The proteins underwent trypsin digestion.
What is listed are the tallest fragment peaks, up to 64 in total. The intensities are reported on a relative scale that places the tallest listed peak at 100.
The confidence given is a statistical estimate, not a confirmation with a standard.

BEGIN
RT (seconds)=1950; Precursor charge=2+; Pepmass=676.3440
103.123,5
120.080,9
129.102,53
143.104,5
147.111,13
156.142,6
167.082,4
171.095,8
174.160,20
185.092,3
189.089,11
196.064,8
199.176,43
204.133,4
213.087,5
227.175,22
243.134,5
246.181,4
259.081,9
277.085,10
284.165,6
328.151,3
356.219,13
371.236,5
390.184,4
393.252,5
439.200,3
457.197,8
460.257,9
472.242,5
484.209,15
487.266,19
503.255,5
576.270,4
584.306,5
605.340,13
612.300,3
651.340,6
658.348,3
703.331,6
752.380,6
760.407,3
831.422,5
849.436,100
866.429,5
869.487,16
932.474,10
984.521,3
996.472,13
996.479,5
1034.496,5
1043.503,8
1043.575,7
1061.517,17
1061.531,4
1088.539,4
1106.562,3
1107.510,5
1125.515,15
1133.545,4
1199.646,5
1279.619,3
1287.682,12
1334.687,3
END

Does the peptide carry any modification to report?
Yes, report oxidation on M4.

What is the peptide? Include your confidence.
* LLEM(ox)PTEEFVK (99%)

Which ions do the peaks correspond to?
120.080 imm. F | 129.102 y1-H2O | 147.111 y1 | 227.175 b2 | 246.181 y2 | 328.151 internal-PTE | 356.219 b3 | 393.252 y3 | 503.255 b4 | 651.340 y5 | 703.331 internal-PTEEFV | 752.380 y6 | 831.422 y7-H2O | 849.436 y7 | 932.474 y8-CH4SO | 996.472 y8 | 1061.517 y9-CH4SO | 1107.510 y9-H2O | 1125.515 y9